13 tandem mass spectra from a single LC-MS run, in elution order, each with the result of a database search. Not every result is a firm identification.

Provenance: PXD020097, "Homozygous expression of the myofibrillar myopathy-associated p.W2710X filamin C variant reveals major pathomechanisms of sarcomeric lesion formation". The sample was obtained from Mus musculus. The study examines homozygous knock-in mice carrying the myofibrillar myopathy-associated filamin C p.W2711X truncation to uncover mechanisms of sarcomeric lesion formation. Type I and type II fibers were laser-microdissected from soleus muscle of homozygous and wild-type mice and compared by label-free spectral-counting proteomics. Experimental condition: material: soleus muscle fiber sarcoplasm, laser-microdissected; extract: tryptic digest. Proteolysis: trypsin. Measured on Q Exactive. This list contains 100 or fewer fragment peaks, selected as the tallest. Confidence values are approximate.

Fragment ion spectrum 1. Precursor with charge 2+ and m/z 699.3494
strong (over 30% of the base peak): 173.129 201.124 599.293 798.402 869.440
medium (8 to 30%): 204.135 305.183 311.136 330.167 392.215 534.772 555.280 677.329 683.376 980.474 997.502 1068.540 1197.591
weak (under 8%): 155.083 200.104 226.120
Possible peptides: unidentified

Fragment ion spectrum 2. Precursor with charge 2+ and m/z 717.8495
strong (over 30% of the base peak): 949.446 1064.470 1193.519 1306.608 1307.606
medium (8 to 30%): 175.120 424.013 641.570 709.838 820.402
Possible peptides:
1) KLEDEC(+57.02)SELK(+27.99)R, 80%
2) KLEDEC(+57.02)S(+27.99)ELKR, 5%
Fragment annotation, assuming the first: y1 +R = 175.120, y6 = 820.402, y7 +E = 949.446, y8 +D = 1064.470, y9 +E = 1193.519, y10 +L = 1306.608

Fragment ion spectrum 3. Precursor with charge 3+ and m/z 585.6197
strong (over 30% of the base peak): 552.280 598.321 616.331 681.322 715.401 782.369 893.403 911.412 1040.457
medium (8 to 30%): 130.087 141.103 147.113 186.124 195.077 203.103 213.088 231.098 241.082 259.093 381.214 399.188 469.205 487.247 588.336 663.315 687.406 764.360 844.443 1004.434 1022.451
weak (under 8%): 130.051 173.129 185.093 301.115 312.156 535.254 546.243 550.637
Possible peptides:
1) (+57.02)-KLSETVEETEGNSFK, 85%
Fragment annotation: y1 +K = 147.113, y3 +SF = 381.214, y5 +GN = 552.280, y6 +E = 681.322, y7 +T = 782.369, y8 +E = 911.412, y9 +E = 1040.457, b1 +(+57.02)-K = 186.124, b5 = 616.331, b6 +V = 715.401, b7 +E = 844.443, b8 2+ +E = 487.247, y1-NH3 = 130.087, y5-NH3 = 535.254, y6-H2O = 663.315, y7-H2O = 764.360, y8-H2O = 893.403, y9-H2O = 1022.451, b2-H2O 2+ = 141.103, b5-H2O = 598.321, a5 = 588.336, a6 = 687.406, int ET-CO = 203.103, int ET-H2O = 213.088, int ET = 231.098, int EE-H2O = 241.082, int EE = 259.093, int EGN = 301.115

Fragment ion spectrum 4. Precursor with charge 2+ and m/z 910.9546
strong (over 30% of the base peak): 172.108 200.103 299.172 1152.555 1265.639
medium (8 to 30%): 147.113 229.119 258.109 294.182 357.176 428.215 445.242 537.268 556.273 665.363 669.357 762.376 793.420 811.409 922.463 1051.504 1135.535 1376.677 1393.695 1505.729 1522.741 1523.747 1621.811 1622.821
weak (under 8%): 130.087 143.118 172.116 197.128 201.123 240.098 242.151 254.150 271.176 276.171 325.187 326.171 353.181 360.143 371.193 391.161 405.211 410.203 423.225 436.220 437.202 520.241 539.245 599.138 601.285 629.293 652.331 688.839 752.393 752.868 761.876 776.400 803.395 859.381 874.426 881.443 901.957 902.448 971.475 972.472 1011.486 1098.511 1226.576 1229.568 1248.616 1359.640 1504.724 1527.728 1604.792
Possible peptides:
1) (+57.02)-AAVEQLTEEQKNEFK, 70%
Fragment annotation: y1 +K = 147.113, y2 +F = 294.182, y3 +E = 423.225, y4 +N = 537.268, y5 +K = 665.363, y6 +Q = 793.420, y7 +E = 922.463, y8 +E = 1051.504, y9 +T = 1152.555, y10 +L = 1265.639, y11 +Q = 1393.695, y12 +E = 1522.741, y12 2+ = 761.876, y13 +V = 1621.811, y13 2+ = 811.409, b2 +(+57.02)-AA = 200.103, b3 +V = 299.172, b4 +E = 428.215, b5 +Q = 556.273, b6 +L = 669.357, b13 = 1527.728, y1-NH3 = 130.087, y2-H2O = 276.171, y3-H2O = 405.211, y4-NH3 = 520.241, y6-NH3 = 776.400, y9-NH3 = 1135.535, y10-NH3 = 1248.616, y11-NH3 = 1376.677, y11-NH3 2+ = 688.839, y12-H2O = 1504.724, y12-H2O 2+ = 752.868, y13-NH3 = 1604.792, b4-H2O = 410.203, b5-NH3 = 539.245, b6-NH3 = 652.331, b7-H2O = 752.393, b8-H2O = 881.443, a2 = 172.108, a3 = 271.176, precursor-H2O 2+ = 901.957, precursor-NH3 2+ = 902.448, int VE-CO = 201.123, int VE = 229.119, int EQ-H2O = 240.098, int QL = 242.151, int EQ = 258.109, int EQL-H2O = 353.181, int VEQ = 357.176, int TEE = 360.143, int EQL = 371.193, int NEF = 391.161, y12 2+ 13C = 762.376, y12 13C = 1523.747, y13 13C = 1622.821

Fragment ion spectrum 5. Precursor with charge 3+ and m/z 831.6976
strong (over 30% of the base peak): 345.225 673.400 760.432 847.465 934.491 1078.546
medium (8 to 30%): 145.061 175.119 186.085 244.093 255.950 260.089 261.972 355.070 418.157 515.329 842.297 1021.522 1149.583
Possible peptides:
1) (+57.02)-DSGTYTC(+57.02)TASNEAGSSSSSAAVAVR, 65%
Fragment annotation: y1 +R = 175.119, y3 +AV = 345.225, y5 +AV = 515.329, y7 +SA = 673.400, y8 +S = 760.432, y9 +S = 847.465, y10 +S = 934.491, y11 +S = 1021.522, y12 +G = 1078.546, y13 +A = 1149.583, b2 +(+57.02)-DS = 260.089, b4 +GT = 418.157, b7 +YTC(+57.02) = 842.297, a1 = 145.061, int NE = 244.093

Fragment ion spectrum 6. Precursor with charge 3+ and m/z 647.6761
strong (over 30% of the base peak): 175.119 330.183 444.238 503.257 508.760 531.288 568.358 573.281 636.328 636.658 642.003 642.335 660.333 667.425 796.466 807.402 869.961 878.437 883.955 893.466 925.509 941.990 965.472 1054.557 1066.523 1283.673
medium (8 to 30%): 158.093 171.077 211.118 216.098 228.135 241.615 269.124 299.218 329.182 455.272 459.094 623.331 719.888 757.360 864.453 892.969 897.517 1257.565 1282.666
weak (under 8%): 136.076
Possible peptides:
1) (+57.02)-RIQLVEEELDRAQER, 65%
Fragment annotation: y1 +R = 175.119, y4 +AQE = 503.257, y5 2+ +R = 330.183, y7 2+ +LD = 444.238, y8 2+ +E = 508.760, y9 2+ +E = 573.281, y14 2+ = 864.453, b3 +(+57.02)-RIQ = 455.272, b4 +L = 568.358, b5 +V = 667.425, b6 +E = 796.466, b7 +E = 925.509, b8 +E = 1054.557, b10 +LD = 1282.666, b11 2+ +R = 719.888, b14 2+ +AQE = 883.955, y1-NH3 = 158.093, y5-NH3 = 642.335, y6-NH3 = 757.360, y10-NH3 = 1257.565, a2 = 299.218, a7 = 897.517, precursor-NH3 3+ = 642.003

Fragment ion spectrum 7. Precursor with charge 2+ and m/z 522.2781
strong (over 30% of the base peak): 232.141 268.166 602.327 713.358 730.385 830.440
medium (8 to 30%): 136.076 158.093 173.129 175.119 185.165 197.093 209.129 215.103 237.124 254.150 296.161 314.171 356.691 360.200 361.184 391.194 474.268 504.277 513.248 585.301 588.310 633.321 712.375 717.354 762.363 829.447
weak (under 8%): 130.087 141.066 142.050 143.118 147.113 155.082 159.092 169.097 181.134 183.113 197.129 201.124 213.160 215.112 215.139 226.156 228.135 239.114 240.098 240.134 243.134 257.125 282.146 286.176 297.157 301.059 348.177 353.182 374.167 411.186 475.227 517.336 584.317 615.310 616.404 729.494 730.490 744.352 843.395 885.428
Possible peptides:
1) VDQLNLE(+57.02)R, 75%
2) AELQELNAR, 10%
Fragment annotation, assuming the first: y1 +R = 175.119, y2 +E(+57.02) = 361.184, y3 +L = 474.268, y4 +N = 588.310, y6 +QL = 829.447, b2 +VD = 215.103, y1-NH3 = 158.093, b2-H2O = 197.093

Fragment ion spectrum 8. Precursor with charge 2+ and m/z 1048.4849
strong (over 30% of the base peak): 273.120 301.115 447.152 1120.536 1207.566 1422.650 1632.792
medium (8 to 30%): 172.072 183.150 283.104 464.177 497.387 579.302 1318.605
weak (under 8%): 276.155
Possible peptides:
1) (+57.02)-NEYPLSQSPNC(+57.02)GITTTEK, 35%
Fragment annotation: y2 +EK = 276.155, y5 +TTT = 579.302, y10 = 1120.536, y11 +S = 1207.566, y13 +SQ = 1422.650, y15 +PL = 1632.792, b1 +(+57.02)-N = 172.072, b2 +E = 301.115, b3 +Y = 464.177, y12-NH3 = 1318.605, b2-H2O = 283.104, b3-NH3 = 447.152, a2 = 273.120

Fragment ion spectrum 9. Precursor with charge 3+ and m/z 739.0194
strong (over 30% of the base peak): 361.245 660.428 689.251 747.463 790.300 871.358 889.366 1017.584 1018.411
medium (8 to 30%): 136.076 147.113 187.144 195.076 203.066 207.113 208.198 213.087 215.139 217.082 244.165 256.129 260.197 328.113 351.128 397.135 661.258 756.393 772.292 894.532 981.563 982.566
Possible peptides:
1) TDDH(+57.02)YTVETDSFSSVLTIK, 35%
2) (+57.02)-TDDHYTVETDSFSSVLTIK, 30%
Fragment annotation, assuming the first: y1 +K = 147.113, y2 +I = 260.197, y3 +T = 361.245, y6 +SVL = 660.428, y7 +S = 747.463, y8 +F = 894.532, y9 +S = 981.563, b2 +TD = 217.082, b5 +DH(+57.02)Y = 689.251, b6 +T = 790.300, b7 +V = 889.366, b8 +E = 1018.411, b11 2+ +TDS = 661.258, b15 2+ = 871.358, b6-H2O = 772.292, int LT-CO = 187.144, int DS = 203.066, int LT = 215.139, imm Y = 136.076, y9 13C = 982.566

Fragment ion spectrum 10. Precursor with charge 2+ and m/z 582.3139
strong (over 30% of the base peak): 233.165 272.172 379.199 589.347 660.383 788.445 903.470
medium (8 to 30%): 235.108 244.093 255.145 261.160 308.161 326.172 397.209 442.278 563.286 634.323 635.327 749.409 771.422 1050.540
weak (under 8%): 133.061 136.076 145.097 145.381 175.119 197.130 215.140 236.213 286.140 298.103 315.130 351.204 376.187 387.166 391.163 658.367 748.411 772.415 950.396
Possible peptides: unassigned

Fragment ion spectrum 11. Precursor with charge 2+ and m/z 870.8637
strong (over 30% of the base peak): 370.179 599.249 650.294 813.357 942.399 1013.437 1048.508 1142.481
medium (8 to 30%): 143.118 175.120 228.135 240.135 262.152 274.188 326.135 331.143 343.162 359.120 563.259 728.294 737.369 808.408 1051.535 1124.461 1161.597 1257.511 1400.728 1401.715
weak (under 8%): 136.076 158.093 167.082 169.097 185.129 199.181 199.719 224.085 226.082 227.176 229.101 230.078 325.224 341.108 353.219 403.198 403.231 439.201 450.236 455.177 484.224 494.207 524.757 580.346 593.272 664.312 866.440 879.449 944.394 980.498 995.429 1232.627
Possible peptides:
1) C(+39.99)LLNDEAEYSC(+57.02)EVR, 70%
Fragment annotation: y1 +R = 175.120, y2 +V = 274.188, y3 +E = 403.231, y4 +C(+57.02) = 563.259, y5 +S = 650.294, y6 +Y = 813.357, y7 +E = 942.399, y8 +A = 1013.437, y9 +E = 1142.481, y10 +D = 1257.511, b3 +C(+39.99)LL = 370.179, b4 +N = 484.224, b5 +D = 599.249, b6 +E = 728.294, y1-NH3 = 158.093, y8-H2O = 995.429, y9-H2O = 1124.461, a2 = 229.101, int LL-CO = 199.181, int LL = 227.176, int LN = 228.135, int ND = 230.078, int NDE-H2O = 341.108, int LND = 343.162, int NDE = 359.120, imm Y = 136.076

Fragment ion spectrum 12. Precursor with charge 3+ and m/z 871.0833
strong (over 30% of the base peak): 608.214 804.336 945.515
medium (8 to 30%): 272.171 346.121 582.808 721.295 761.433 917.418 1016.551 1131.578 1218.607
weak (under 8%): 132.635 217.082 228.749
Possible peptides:
1) (+57.02)-C(+57.02)QFDLTLSEELSDAPSFITQPR, 40%
Fragment annotation: y2 +PR = 272.171, y6 = 761.433, y8 +PS = 945.515, y9 +A = 1016.551, y10 +D = 1131.578, y11 +S = 1218.607, b2 +(+57.02)-C(+57.02)Q = 346.121, b4 +FD = 608.214, b5 +L = 721.295, b6-H2O = 804.336, b7-H2O = 917.418, int SE = 217.082

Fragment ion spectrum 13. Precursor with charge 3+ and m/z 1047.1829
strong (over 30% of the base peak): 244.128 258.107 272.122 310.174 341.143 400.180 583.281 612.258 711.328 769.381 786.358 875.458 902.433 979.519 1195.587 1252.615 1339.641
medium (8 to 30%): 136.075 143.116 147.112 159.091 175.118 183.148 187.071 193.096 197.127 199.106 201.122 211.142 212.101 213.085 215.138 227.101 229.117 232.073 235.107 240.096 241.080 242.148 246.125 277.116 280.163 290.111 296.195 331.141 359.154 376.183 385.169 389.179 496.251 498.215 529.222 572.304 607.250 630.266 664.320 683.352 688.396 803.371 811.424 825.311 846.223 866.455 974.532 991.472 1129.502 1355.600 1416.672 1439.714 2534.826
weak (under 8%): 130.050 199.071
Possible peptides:
1) (+57.02)-DVQETVGLPVVFEC(+57.02)AVSGSEPISVSWYK, 75%
Fragment annotation: y1 +K = 147.112, y2 +Y = 310.174, y3 +W = 496.251, y4 +S = 583.281, y6 +SV = 769.381, y8 +PI = 979.519, y10 +SE = 1195.587, y11 +G = 1252.615, y12 +S = 1339.641, b2 +(+57.02)-DV = 272.122, b3 +Q = 400.180, b4 +E = 529.222, b5 +T = 630.266, b7 +VG = 786.358, b5-H2O = 612.258, b6-H2O = 711.328, a2 = 244.128, int LP-CO = 183.148, int PV = 197.127, int EP-CO = 199.106, int TV = 201.122, int LP = 211.142, int EP = 227.101, int C(+57.02)A = 232.073, int QE-H2O = 240.096, int QE = 258.107, int FE = 277.116, int PVV = 296.195, int C(+57.02)AV = 331.141, int QET-H2O = 341.143, int QET = 359.154, int VFE = 376.183, int PVVFE = 572.304, imm Y = 136.075, imm W = 159.091